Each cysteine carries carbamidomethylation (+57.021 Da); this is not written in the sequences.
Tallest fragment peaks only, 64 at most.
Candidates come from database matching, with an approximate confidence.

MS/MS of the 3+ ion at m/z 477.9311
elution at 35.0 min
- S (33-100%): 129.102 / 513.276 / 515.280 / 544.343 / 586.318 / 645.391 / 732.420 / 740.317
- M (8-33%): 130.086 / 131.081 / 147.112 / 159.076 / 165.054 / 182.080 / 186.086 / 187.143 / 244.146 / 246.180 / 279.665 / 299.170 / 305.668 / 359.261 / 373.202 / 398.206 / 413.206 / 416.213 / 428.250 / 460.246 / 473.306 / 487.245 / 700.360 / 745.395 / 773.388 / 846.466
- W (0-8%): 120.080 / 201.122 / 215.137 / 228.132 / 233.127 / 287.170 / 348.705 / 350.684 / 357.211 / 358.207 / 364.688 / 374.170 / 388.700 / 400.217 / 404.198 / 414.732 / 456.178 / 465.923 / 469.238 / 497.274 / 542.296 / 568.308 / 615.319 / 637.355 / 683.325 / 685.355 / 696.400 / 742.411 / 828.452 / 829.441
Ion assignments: y1-H2O = 129.102, y1-NH3 = 130.086, a2 = 131.081, y1 = 147.112, b2 = 159.076, int(AN) = 186.086, int(NL) = 228.132, y2 = 246.180, b3 = 287.170, int(ANL) = 299.170, b7++ = 350.684, int(KEV) = 357.211, y3 = 359.261, int(TANL) = 400.217, y8-H2O++ = 414.732, b4 = 416.213, int(AKEV) = 428.250, y4 = 473.306, b5-H2O = 497.274, b5 = 515.280, y5 = 544.343, b6-H2O = 568.308, b6 = 586.318, y12++ = 637.355, y6 = 645.391, b7 = 700.360, y7 = 732.420, y8-H2O = 828.452, y8-NH3 = 829.441, y8 = 846.466
Suggested sequence: SAKEVANSTANLVK (confidence 99%)
Chemical formula: C60H106N18O22
Error: -1.0 ppm
Neutral mass: 1430.771 Da

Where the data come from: The sample was taken from Homo sapiens. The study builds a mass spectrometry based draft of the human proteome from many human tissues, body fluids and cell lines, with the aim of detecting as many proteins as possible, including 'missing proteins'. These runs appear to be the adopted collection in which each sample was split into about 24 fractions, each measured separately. For these spectra the fragmentation method was HCD.